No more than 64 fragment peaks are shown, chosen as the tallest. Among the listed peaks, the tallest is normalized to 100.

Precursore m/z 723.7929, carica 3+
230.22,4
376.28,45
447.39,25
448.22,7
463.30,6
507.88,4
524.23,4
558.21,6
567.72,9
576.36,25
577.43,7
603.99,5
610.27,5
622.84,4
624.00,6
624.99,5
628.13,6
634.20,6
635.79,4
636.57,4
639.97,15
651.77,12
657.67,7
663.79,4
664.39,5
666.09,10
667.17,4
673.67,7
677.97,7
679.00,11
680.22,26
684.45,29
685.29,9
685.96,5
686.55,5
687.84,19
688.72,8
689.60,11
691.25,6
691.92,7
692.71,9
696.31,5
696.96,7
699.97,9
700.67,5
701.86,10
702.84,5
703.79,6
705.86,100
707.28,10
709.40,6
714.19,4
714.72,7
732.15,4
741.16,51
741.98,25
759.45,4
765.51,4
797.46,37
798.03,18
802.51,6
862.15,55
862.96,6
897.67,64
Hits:
  (+229.16)-VIPILPALSYALLEAK(+229.16) (90%)
Formula: C99[13C]8H179N19[15N]2O25; Bonds covered: 8 of 15; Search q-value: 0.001; Source protein: Protein TASOR 2 (Tasor2, Q5DTT3); Protein positions: 177-192; Protein's organism: Mus musculus; Residues whose order the peaks leave open: V1-I4, P6-S9, Y10-A11
Peak identities:
230.22,4 (?)
376.28,45 (y1)
447.39,25 (y2)
448.22,7 (y2 M+1)
463.30,6 (?)
507.88,4 (?)
524.23,4 (?)
558.21,6 (?)
567.72,9 (b9^2)
576.36,25 (y3)
577.43,7 (y3 M+1)
603.99,5 (?)
610.27,5 (?)
622.84,4 (?)
624.00,6 (?)
624.99,5 (?)
628.13,6 (?)
634.20,6 (?)
635.79,4 (?)
636.57,4 (?)
639.97,15 (b10-H2O^2)
651.77,12 (?)
657.67,7 (?)
663.79,4 (?)
664.39,5 (?)
666.09,10 (?)
667.17,4 (?)
673.67,7 (?)
677.97,7 (?)
679.00,11 (?)
680.22,26 (?)
684.45,29 (b11^2)
685.29,9 (?)
685.96,5 (?)
686.55,5 (?)
687.84,19 (?)
688.72,8 (?)
689.60,11 (y4)
691.25,6 (?)
691.92,7 (?)
692.71,9 (?)
696.31,5 (?)
696.96,7 (?)
699.97,9 (?)
700.67,5 (?)
701.86,10 (?)
702.84,5 (?)
703.79,6 (?)
705.86,100 (?)
707.28,10 (?)
709.40,6 (?)
714.19,4 (?)
714.72,7 (?)
732.15,4 (?)
741.16,51 (b12^2)
741.98,25 (?)
759.45,4 (y12^2)
765.51,4 (b5)
797.46,37 (b13^2)
798.03,18 (?)
802.51,6 (y5)
862.15,55 (b14^2)
862.96,6 (?)
897.67,64 (b15^2)

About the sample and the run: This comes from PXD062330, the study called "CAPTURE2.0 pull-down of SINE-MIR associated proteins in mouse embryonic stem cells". Biological source: Mus musculus. Sample conditions: strain: embryonic stem cells; material: cells; extract: CAPTURE2.0 biotin pull-down (biotinylated dCas9 with MIR-targeting sgRNAs). Protease for the digest: trypsin. Peptides were fragmented with CID and the spectra were recorded on Orbitrap Eclipse. Fragment masses are of low resolution, good to about 0.5 m/z.